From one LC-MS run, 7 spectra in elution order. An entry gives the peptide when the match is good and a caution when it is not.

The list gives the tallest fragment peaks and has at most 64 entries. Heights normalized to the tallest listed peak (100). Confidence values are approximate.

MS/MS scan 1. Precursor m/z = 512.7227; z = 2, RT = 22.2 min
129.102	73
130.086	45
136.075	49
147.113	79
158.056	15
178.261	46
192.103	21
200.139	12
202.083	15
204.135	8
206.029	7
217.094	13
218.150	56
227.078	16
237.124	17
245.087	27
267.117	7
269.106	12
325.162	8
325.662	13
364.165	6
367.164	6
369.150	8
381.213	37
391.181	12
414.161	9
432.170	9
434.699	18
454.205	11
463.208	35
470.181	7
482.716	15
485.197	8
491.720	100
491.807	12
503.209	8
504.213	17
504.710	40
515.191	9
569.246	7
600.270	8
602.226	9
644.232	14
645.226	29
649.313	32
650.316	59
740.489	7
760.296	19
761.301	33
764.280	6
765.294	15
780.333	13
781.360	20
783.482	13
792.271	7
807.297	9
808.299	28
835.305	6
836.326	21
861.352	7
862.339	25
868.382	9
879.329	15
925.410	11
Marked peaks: 129.10 is y1-H2O, 130.09 is y1-NH3, 136.08 is immonium Y, 147.11 is y1, 158.06 is b2, 200.14 is y2-H2O, 217.09 is a3, 218.15 is y2, 227.08 is b3-H2O, 245.09 is b3, 325.16 is y5^2, 381.21 is y3, 432.17 is internal HMY, 503.21 is internal HMYA, 644.23 is b6, 649.31 is y5, 807.30 is b7
Leading candidate: (carb)-GGSMHMYAK
Confidence: 85%
Other contenders: anything else (confidence 15%)
Calculated monoisotopic mass: 1023.4266 Da
Precursor error: +4.1 ppm
Protein's organism: Mus musculus

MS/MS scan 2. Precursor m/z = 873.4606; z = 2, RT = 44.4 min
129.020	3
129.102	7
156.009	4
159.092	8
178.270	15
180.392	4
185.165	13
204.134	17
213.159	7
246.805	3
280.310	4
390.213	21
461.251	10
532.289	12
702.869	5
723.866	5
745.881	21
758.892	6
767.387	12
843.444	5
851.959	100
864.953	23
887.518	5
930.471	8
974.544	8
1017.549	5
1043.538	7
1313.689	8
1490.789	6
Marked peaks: 129.10 is y1-H2O, 159.09 is immonium W, 185.17 is a2, 204.13 is y2, 213.16 is b2, 390.21 is y3, 461.25 is y4, 532.29 is y5, 723.87 is y13^2, 767.39 is y14^2, 864.95 is parent-NH3^2, 1017.55 is y9, 1043.54 is b10
Leading candidate: VLSGEDKSNIK(carb)AAWGK
Confidence: 70%
Other contenders: VLSGEDK(carb)SNIKAAWGK (confidence 15%); anything else (confidence 15%)
The peaks do not settle the modification site.

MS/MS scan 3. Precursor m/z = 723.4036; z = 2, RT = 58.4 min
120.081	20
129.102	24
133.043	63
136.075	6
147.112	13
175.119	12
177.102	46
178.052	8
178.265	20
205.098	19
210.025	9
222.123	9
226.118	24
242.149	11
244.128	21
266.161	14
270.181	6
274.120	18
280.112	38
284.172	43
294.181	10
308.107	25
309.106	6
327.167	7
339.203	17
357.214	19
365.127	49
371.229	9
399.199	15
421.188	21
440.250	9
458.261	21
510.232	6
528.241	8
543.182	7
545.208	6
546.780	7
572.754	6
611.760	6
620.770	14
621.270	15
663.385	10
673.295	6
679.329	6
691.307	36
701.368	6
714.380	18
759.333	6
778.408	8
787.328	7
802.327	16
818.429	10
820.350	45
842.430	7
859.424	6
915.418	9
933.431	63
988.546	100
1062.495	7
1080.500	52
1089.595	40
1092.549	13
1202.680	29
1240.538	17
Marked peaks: 120.08 is immonium F, 129.10 is y1-H2O, 147.11 is y1, 226.12 is b2-H2O, 244.13 is b2, 294.18 is y2, 339.20 is b3-H2O, 357.21 is b3, 440.25 is b4-H2O, 458.26 is b4, 663.39 is y5, 778.41 is y6, 988.55 is y8, 1089.60 is y9, 1202.68 is y10
Leading candidate: N(deam)KLTPLDQQLFK
Confidence: 95%
Calculated monoisotopic mass: 1444.7926 Da
Precursor error: +0.0 ppm
Protein's organism: Mus musculus

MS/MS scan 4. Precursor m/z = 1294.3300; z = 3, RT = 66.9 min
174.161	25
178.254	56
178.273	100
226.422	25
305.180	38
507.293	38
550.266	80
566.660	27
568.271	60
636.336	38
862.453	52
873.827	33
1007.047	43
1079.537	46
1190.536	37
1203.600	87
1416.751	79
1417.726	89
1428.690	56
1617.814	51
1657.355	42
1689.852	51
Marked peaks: 305.18 is y3, 507.29 is internal PPALQ, 550.27 is b5-H2O, 568.27 is b5, 636.34 is internal PPALQE, 862.45 is y8, 1203.60 is b11, 1416.75 is y13, 1428.69 is b13, 1617.81 is y15
Leading candidate: HTESLPPALQEPQPAGSQPLLANSPLQSETQQSLGTK at M+1
Confidence: 55%
Other contenders: anything else (confidence 45%)

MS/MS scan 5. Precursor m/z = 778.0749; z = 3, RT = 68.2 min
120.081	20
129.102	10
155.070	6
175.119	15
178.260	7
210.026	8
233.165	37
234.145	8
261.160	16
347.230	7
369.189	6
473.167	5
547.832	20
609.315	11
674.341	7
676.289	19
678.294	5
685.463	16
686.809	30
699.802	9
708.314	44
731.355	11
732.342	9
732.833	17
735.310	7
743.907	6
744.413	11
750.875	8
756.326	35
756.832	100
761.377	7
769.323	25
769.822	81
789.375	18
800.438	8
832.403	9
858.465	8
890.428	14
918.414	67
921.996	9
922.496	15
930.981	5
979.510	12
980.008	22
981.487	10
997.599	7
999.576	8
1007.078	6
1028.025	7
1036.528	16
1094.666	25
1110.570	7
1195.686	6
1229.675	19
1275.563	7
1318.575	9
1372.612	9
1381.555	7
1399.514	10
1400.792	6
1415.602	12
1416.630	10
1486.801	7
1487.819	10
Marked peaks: 120.08 is immonium F, 129.10 is y1-H2O, 233.17 is a2, 234.15 is y2, 261.16 is b2, 347.23 is y3, 685.46 is y6, 743.91 is y14^2, 922.00 is y18^2, 922.50 is y18^2+i, 979.51 is y19^2, 980.01 is y19^2+i, 999.58 is y9, 1028.03 is y20-NH3^2, 1036.53 is y20^2, 1229.68 is y11, 1486.80 is y14
Leading candidate: IFNN(deam)GADLSGITEENAPLKLSK
Confidence: 80%
Other contenders: anything else (confidence 20%)

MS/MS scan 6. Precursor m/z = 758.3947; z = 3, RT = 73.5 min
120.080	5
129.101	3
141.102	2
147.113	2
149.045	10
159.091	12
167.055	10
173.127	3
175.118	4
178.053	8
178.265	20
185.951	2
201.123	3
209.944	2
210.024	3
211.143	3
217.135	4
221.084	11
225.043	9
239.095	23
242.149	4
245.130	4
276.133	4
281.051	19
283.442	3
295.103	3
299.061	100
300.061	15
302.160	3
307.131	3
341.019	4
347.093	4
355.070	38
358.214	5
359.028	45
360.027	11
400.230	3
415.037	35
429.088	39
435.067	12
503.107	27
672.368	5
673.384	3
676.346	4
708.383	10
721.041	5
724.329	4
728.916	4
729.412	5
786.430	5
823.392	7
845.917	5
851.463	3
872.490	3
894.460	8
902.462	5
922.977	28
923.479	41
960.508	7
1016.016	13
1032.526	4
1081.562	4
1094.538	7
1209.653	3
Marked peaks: 159.09 is immonium W, 175.12 is y1, 242.15 is b3, 358.21 is y3-NH3, 672.37 is y13^2, 728.92 is y14^2, 729.41 is y14^2+i, 786.43 is y15^2, 872.49 is y9, 894.46 is y17^2, 922.98 is y18^2, 923.48 is y18^2+i, 1016.02 is y19^2
Leading candidate: GALWGSEDISRLDAAGGLQSLR at M+1
Confidence: 90%
Calculated monoisotopic mass: 2271.1608 Da
Protein's organism: Mus musculus

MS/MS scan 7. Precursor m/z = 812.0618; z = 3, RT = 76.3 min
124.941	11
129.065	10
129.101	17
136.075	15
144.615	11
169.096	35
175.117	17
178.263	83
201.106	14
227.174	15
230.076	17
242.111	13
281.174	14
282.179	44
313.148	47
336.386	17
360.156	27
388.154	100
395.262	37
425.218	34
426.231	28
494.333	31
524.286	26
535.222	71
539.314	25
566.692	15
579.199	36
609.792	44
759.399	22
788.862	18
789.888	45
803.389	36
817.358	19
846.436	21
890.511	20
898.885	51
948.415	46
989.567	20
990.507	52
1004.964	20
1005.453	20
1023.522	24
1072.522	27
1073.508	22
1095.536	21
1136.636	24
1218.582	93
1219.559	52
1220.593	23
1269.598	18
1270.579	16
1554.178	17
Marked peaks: 129.10 is y1-H2O, 136.08 is immonium Y, 242.11 is b2, 282.18 is internal PAL, 313.15 is b3, 395.26 is internal PALI, 426.23 is b4, 539.31 is b5, 609.79 is y11^2, 759.40 is y6, 817.36 is y15^2, 846.44 is y7, 898.89 is y16^2, 948.42 is y17^2, 1004.96 is y18^2, 1218.58 is y11
Leading candidate: (carb)-TPALIVYGDQDPMGSSSFQHLK
Confidence: 35%
Other contenders: anything else (confidence 65%)

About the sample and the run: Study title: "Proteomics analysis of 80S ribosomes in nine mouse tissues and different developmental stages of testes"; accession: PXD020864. The sample comes from Mus musculus. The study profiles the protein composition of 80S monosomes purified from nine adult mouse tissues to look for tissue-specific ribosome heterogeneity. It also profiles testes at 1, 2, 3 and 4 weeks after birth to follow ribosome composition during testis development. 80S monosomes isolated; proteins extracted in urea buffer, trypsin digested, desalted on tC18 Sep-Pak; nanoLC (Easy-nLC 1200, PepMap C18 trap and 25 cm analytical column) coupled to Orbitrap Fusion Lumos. Recorded for this sample: material: kidney; time: adult; extract: 80S ribosome (monosome) proteins. The peptides result from digestion with trypsin. Spectra were acquired by HCD fragmentation; the instrument was Orbitrap Fusion Lumos.